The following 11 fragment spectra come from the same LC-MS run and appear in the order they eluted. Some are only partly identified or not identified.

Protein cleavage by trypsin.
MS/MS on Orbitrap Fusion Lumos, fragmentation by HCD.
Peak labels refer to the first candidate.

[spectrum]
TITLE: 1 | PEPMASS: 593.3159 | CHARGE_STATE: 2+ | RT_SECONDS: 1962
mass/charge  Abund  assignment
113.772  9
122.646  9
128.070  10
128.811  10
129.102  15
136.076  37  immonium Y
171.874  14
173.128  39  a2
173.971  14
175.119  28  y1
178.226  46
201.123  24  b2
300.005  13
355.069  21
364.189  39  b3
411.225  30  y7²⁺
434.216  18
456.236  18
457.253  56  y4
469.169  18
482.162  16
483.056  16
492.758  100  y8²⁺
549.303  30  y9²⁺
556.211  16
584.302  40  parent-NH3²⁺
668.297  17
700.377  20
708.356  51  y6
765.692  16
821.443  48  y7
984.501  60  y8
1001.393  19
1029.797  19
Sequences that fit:
1. SLYLNHGPQR picked at isotope +1, very strong, 99%
Elemental formula: C52H81N17O15; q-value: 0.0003; Residues the ladder does not order: N5-H6, G7-Q9

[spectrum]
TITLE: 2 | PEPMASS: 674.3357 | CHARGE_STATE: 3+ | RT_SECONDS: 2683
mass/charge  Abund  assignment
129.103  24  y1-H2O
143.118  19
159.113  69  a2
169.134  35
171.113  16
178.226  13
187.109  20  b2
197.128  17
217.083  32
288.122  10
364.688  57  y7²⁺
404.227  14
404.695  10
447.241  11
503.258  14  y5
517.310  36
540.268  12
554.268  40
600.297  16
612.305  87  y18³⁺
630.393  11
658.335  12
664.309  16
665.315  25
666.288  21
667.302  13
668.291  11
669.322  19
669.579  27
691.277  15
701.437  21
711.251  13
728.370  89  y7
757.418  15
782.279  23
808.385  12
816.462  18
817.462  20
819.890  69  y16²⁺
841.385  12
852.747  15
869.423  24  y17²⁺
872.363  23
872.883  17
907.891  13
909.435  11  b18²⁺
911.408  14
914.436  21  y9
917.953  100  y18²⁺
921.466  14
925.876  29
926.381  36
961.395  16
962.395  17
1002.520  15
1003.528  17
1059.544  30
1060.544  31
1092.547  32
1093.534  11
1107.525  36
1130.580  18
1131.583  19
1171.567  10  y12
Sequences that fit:
1. SVPVGIC(cam)HGSLGEPQGNQGK, strong, 90%
Elemental formula: C84H137N27O29S; Error: +2.8 ppm; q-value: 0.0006; Residues the ladder does not order: S1-V2, G5-H8, G9-L11, G12-E13, P14-Q15, G16-Q18, G19-K20

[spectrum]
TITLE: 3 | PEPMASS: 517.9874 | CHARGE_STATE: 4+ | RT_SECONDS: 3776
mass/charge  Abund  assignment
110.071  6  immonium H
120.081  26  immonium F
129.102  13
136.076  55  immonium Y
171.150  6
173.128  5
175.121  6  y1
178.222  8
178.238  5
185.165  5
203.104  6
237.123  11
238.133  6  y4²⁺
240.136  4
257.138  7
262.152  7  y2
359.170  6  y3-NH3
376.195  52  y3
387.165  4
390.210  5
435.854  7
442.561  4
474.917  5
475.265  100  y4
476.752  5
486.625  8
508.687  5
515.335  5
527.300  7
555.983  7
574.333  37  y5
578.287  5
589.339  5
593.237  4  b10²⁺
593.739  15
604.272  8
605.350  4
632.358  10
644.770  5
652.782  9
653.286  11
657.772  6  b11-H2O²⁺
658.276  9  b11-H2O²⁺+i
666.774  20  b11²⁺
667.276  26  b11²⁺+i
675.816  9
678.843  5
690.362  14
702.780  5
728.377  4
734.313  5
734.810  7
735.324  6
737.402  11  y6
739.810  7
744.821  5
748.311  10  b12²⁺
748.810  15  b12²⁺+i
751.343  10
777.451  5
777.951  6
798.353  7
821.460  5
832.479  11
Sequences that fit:
1. KEPAHHDFLGFYVVNSR, carrying an iron(III) ion in place of three protons (+52.911 Da) at an undetermined site, weak, 40%
2. something else, weak, 60%

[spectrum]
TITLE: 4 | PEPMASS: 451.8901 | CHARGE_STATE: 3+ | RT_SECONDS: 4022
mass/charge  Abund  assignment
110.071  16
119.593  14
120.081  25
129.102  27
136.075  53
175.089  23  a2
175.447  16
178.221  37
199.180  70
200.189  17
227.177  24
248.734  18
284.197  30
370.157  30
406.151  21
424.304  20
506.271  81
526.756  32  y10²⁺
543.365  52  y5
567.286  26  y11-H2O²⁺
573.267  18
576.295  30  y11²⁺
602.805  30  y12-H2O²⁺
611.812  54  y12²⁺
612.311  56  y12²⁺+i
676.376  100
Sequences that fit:
1. MAVDAAVDGVVIR with a calcium ion in place of two protons (+37.947 Da); the site is not settled, weak, 40%
2. something else, weak, 60%

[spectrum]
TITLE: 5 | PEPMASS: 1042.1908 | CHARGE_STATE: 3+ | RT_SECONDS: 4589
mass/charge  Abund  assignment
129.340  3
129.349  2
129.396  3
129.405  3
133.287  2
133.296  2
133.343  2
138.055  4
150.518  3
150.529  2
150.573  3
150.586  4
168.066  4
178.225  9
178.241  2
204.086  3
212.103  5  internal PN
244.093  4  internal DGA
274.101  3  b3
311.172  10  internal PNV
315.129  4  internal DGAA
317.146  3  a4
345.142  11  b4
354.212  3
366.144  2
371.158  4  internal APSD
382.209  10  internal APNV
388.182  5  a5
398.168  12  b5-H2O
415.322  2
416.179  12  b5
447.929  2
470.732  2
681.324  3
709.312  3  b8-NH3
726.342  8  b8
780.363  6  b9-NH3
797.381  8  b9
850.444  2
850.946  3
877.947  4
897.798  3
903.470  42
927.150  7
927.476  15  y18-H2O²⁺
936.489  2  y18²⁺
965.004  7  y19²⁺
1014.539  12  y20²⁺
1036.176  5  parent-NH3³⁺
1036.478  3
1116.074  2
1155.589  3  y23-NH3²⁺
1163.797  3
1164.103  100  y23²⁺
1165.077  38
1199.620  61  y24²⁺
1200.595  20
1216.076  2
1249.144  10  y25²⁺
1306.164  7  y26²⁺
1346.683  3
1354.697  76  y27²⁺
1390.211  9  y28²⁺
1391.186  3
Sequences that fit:
1. TDGAAPNVAPSDVGGGGGSNRELTITWAPLSR picked at isotope +1, strong, 90%
Elemental formula: C132H211N41O47; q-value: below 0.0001; Residues the ladder does not order: T1-G3, P10-D12, G15-R32

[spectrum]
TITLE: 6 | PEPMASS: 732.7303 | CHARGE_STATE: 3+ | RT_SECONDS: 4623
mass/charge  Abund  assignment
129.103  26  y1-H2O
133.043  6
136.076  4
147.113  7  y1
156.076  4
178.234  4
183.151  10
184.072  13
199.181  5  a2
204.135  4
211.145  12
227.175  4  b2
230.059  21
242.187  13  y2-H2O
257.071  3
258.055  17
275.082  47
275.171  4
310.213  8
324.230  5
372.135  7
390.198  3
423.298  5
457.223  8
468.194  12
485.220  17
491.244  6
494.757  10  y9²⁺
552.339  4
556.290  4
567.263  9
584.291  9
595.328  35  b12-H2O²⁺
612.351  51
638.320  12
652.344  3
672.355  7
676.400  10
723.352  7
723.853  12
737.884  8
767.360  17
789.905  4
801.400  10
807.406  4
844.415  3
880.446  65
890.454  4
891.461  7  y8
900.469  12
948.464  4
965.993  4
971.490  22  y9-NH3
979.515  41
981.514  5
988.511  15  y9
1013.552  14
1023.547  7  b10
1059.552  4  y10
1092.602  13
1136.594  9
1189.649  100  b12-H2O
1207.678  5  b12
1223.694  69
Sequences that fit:
1. LLLSDSHVSAIAPGTFNDPIK picked at isotope +1, weak, 50%
2. something else, weak, 50%

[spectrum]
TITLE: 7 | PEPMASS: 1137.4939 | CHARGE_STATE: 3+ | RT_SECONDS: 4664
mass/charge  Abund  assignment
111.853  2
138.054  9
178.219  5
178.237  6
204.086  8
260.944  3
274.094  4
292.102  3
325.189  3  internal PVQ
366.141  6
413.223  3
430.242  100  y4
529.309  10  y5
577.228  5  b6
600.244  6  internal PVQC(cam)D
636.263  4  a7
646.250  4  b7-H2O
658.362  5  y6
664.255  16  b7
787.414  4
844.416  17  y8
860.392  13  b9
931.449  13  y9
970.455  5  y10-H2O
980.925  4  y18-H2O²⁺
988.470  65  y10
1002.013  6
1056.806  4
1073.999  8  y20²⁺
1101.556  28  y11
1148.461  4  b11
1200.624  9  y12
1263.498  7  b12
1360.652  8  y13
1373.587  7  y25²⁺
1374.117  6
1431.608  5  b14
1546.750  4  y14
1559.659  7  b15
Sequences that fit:
1. AEDGGFSPVQC(cam)DPAQGSC(cam)WC(cam)VLGSGEEVPGTR picked at isotope +1, very strong, 99%
Elemental formula: C141H213N41O52S3; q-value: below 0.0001; Residues the ladder does not order: A1-F6, P8-V9, Q10-C11, P13-A14, G16-C18, G25-E26, P29-R32

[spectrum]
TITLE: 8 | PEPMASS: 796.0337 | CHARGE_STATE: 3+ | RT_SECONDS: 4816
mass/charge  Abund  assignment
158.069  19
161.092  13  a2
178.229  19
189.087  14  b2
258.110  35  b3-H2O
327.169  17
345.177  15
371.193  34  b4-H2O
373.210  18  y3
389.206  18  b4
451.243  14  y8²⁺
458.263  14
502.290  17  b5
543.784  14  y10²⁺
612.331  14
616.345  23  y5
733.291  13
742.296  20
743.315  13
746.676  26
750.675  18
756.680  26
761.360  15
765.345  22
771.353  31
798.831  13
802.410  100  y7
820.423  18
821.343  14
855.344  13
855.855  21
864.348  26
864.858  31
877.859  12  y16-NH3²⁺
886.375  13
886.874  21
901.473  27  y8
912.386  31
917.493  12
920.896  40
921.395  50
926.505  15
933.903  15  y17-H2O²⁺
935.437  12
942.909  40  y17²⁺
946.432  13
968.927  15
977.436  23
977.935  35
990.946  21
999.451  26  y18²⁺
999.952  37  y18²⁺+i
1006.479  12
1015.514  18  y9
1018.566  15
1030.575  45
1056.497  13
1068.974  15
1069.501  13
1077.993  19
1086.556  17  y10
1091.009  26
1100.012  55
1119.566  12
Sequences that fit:
1. STSIIIMLTDGDANVGESRPEK + an iron(III) ion in place of three protons (+52.911 Da) (site open), weak, 40%
2. something else, weak, 60%

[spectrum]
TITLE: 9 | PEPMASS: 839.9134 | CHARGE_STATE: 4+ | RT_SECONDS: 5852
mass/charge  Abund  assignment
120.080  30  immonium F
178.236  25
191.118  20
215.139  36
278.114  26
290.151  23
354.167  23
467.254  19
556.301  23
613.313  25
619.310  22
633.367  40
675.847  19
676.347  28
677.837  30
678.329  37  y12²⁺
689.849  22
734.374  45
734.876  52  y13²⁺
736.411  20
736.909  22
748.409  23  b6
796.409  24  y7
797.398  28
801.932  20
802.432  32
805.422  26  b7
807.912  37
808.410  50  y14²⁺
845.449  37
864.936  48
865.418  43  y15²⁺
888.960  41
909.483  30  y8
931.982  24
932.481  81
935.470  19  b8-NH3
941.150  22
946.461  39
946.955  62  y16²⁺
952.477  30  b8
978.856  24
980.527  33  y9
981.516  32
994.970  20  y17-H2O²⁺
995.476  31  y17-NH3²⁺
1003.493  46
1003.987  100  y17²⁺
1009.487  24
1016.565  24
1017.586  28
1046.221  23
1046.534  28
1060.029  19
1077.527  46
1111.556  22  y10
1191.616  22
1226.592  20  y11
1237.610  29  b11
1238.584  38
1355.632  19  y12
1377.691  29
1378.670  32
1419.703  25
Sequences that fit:
1. FPLYNLGFGNNLNYNFLEN(deam)MALENHGLAR, very weak, 25%
2. FPLYNLGFGNNLNYNFLENMALENHGLAR picked at isotope +1, very weak, 20%
3. FPLYNLGFGNNLNYN(deam)FLENMALENHGLAR, very weak, 20%
4. FPLYNLGFGNN(deam)LNYNFLENMALENHGLAR, very weak, 10%
5. something else, very weak, 25%

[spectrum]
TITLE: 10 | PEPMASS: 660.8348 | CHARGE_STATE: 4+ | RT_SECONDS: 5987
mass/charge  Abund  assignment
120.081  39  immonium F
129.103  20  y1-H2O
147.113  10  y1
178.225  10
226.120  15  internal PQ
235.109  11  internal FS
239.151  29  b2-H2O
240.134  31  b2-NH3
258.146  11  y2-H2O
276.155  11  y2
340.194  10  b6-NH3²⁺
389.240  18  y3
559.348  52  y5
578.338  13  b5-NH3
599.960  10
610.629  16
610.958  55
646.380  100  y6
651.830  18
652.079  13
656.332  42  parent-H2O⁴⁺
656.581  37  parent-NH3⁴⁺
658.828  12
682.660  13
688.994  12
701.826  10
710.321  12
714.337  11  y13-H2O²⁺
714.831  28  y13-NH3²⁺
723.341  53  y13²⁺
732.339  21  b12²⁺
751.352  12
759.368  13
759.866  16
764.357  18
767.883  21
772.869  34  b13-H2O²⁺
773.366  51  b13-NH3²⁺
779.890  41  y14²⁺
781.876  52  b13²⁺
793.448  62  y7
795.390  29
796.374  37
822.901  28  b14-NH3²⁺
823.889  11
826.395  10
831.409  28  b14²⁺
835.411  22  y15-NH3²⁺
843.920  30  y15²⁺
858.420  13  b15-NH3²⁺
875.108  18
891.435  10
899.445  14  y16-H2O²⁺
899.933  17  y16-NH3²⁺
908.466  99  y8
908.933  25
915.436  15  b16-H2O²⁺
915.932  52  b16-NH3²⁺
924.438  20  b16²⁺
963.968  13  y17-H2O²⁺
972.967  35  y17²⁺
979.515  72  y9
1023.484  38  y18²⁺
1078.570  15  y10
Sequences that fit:
1. QKPQITEEQLETVVADFSGLLEK and a calcium ion in place of two protons (+37.947 Da), position not fixed by the fragments, strong, 90%

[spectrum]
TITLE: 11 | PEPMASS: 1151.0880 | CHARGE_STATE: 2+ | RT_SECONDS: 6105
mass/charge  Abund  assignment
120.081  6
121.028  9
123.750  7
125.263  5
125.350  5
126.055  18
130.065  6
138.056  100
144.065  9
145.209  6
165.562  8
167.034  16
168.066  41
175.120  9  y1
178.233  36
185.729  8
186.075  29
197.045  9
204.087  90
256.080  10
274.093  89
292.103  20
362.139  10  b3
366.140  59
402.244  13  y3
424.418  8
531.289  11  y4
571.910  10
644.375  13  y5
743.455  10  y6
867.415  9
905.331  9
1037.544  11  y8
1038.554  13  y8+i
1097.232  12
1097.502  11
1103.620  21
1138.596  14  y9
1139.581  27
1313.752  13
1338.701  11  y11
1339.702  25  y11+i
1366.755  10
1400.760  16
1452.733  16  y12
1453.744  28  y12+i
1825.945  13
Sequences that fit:
1. ETMLSDGLNSLTYMVLEVQR picked at isotope +2, moderate, 80%
2. ETMLSDGLN(deam)SLTYMVLEVQR picked at isotope +1, very weak, 10%